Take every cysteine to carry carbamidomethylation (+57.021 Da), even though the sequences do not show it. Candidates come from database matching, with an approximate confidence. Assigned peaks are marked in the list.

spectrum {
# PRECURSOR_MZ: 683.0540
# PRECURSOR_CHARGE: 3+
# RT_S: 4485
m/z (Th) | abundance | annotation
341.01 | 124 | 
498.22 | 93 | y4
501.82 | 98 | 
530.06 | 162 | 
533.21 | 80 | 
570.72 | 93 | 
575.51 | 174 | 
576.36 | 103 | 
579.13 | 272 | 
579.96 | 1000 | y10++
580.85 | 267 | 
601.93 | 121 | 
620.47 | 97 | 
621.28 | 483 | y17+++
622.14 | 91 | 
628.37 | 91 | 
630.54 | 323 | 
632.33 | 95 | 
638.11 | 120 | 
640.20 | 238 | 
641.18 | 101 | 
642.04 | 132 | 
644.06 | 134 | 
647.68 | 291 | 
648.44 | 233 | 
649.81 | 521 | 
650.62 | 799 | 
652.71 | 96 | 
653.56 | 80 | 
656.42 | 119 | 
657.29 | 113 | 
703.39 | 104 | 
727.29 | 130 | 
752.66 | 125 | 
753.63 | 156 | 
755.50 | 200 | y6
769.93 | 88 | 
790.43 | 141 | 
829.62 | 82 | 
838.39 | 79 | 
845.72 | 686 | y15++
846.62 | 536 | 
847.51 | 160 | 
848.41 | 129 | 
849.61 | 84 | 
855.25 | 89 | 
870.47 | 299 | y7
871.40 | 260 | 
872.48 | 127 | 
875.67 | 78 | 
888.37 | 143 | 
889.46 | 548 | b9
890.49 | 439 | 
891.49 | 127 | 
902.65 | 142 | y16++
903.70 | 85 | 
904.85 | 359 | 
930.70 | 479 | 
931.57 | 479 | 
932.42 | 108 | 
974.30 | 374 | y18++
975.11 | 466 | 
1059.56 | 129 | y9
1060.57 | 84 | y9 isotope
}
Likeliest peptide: VSGLGEK(+4.03)VDVGK(+4.03)DQEFTVK(+4.03)
Confidence in the match: firm, 99%
Modified residues: a SILAC label on K7, a SILAC label on K12 and a SILAC label on K19; Formula: C89H135[2H]12N23O31; Theoretical neutral mass: 2046.1387 Da; Precursor error: +0.7 ppm; Bonds covered: 9 of 18; Organism: Homo sapiens; Measured neutral mass: 2046.140 Da

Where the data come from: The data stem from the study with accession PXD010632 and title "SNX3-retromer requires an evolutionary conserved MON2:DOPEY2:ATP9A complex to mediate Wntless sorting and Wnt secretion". The sample originates from Homo sapiens. The sample: strain: RPE-1; material: cell lysate; extract: GFP nanotrap immunoprecipitation; silac channels: GFP (light), GFP-SNX3 (medium), GFP-SNX12 (heavy). Proteolysis: trypsin. MS instrument: LTQ Orbitrap Velos | fragmentation: CID. Fragment masses are of low resolution, good to about 0.5 m/z.